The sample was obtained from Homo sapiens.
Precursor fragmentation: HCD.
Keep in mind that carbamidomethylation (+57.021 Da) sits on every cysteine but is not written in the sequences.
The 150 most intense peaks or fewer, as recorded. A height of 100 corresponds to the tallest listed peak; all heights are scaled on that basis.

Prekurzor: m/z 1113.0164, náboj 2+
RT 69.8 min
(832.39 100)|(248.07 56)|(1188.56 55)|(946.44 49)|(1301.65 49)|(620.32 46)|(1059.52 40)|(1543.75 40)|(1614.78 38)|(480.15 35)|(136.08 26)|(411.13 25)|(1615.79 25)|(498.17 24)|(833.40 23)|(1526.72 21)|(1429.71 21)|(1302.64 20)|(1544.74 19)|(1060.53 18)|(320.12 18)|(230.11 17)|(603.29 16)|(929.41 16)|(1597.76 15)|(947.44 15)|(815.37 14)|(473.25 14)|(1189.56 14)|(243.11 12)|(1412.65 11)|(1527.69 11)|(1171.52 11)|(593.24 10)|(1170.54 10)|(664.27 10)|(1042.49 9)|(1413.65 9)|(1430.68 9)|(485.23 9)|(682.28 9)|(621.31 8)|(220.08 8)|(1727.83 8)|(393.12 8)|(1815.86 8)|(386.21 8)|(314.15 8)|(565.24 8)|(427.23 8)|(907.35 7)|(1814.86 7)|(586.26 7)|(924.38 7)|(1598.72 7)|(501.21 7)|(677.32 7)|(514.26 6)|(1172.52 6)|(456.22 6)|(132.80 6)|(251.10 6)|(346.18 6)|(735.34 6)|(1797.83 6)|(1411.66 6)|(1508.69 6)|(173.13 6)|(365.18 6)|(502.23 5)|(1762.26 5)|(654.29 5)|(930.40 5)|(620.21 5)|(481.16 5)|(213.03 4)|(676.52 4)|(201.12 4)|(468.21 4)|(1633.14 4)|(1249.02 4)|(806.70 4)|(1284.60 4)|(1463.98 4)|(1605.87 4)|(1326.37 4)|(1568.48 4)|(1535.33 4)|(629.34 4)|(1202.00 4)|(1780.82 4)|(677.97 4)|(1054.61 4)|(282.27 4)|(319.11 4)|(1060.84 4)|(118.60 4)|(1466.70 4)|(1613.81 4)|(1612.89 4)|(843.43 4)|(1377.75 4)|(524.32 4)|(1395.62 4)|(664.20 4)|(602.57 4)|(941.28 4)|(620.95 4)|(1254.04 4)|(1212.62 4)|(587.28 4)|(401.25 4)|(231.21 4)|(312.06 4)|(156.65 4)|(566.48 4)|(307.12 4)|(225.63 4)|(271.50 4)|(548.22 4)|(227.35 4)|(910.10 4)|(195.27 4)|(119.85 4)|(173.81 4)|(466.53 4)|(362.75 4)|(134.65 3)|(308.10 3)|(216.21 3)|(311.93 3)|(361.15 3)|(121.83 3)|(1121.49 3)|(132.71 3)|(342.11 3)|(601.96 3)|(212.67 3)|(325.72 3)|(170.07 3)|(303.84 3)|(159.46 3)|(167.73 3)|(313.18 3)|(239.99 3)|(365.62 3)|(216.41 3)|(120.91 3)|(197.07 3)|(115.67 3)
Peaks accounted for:
ion	m/z
y2 +PN	230.11
y3 +R	386.21
y4 +S	473.25
y5 +F	620.32
y6 +D	735.34
y7 +P	832.39
y8 +N	946.44
y9 +L	1059.52
y10 +E	1188.56
y11 +L	1301.65
y12 +Q	1429.71
y13 +N	1543.75
y14 +A	1614.78
b2 +SC	248.07
b3 +Y	411.13
b4 +S	498.17
b6 +LA	682.28
y4-NH3	456.22
y5-NH3	603.29
y7-NH3	815.37
y8-NH3	929.41
y9-NH3	1042.49
y13-NH3	1526.72
y14-NH3	1597.76
b3-H2O	393.12
b4-H2O	480.15
b5-H2O	593.24
b6-H2O	664.27
b8-NH3	907.35
a2	220.08
a6	654.29
internal SL-CO	173.13
internal SL	201.12
internal NQ	243.11
internal YS	251.10
internal ANQ	314.15
internal LANQ	427.23
internal NQLE	485.23
imm. Y	136.08
b4-H2O isotope	481.16
y5 isotope	621.31
y7 isotope	833.40
y8 isotope	947.44
y9 isotope	1060.53
y10 isotope	1189.56
y11 isotope	1302.64
y13 isotope	1544.74
y14 isotope	1615.79
Sequence: SCYSLANQLELNPDFSRPN
Chance of being right: 99%
PTMs: only the fixed ones
Theoretical neutral mass: 2224.0219 Da
Precursor mass error: -1.6 ppm
Matched intensity: 67%
Bonds covered: 16 of 18
Protein match: Glycogen debranching enzyme (AGL, P35573)
Protein positions: 171-189
Taxon: Homo sapiens
Neutral mass: 2224.018 Da
Order taken from the database: S1-C2, P18-N19